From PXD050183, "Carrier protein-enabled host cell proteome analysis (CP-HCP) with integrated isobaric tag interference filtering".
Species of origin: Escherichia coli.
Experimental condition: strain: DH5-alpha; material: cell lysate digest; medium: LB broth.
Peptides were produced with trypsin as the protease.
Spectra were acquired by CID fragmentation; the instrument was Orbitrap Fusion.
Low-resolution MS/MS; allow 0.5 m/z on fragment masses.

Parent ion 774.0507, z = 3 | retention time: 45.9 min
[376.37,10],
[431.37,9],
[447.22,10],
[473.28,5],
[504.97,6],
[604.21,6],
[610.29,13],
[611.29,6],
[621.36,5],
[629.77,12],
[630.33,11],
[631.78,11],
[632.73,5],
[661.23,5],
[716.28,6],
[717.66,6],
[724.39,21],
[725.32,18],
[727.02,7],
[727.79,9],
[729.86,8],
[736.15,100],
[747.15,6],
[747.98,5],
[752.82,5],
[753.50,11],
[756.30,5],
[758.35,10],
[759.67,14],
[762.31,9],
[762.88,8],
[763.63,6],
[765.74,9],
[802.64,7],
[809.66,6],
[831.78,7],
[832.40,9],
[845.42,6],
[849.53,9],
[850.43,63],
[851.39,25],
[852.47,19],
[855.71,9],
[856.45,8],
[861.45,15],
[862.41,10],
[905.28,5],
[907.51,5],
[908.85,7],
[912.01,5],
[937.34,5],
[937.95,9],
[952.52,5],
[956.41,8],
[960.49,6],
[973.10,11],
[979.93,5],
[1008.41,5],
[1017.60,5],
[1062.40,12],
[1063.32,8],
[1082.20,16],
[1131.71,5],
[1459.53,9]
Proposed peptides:
#1 [+229.1629]-EGAFTDPDSYFHNYAK[+229.1629]: 99%
Modified residues: a TMT 6/10/11-plex tag on the N-terminus and a TMT 6/10/11-plex tag on K16 | Chemical formula: C101[13C]8H152N22[15N]2O32 | Calculated monoisotopic mass: 2319.1214 Da | Explained intensity: 53% | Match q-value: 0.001 | Protein: Pantothenate kinase (coaA, P0A6I5) | Precursor neutral mass: 2319.130 Da | Order not fixed by the main ion series: E1-D6, P7-D8, S9-Y10
Labelled peaks:
[376.37,10] y1,
[431.37,9] y5²⁺,
[447.22,10] y2,
[473.28,5] ?,
[504.97,6] y6²⁺,
[604.21,6] ?,
[610.29,13] y3,
[611.29,6] y3 M+1,
[621.36,5] ?,
[629.77,12] y8²⁺,
[630.33,11] ?,
[631.78,11] ?,
[632.73,5] ?,
[661.23,5] ?,
[716.28,6] ?,
[717.66,6] ?,
[724.39,21] y4,
[725.32,18] ?,
[727.02,7] y10-H2O²⁺,
[727.79,9] ?,
[729.86,8] ?,
[736.15,100] y10²⁺,
[747.15,6] ?,
[747.98,5] ?,
[752.82,5] ?,
[753.50,11] ?,
[756.30,5] ?,
[758.35,10] ?,
[759.67,14] ?,
[762.31,9] ?,
[762.88,8] ?,
[763.63,6] ?,
[765.74,9] ?,
[802.64,7] ?,
[809.66,6] ?,
[831.78,7] ?,
[832.40,9] b6-H2O,
[845.42,6] ?,
[849.53,9] ?,
[850.43,63] b6,
[851.39,25] b6 M+1,
[852.47,19] ?,
[855.71,9] b13²⁺,
[856.45,8] ?,
[861.45,15] y5,
[862.41,10] y5 M+1,
[905.28,5] ?,
[907.51,5] ?,
[908.85,7] ?,
[912.01,5] ?,
[937.34,5] b14²⁺,
[937.95,9] ?,
[952.52,5] ?,
[956.41,8] ?,
[960.49,6] ?,
[973.10,11] b15²⁺,
[979.93,5] ?,
[1008.41,5] y6,
[1017.60,5] ?,
[1062.40,12] b8,
[1063.32,8] b8 M+1,
[1082.20,16] ?,
[1131.71,5] ?,
[1459.53,9] b11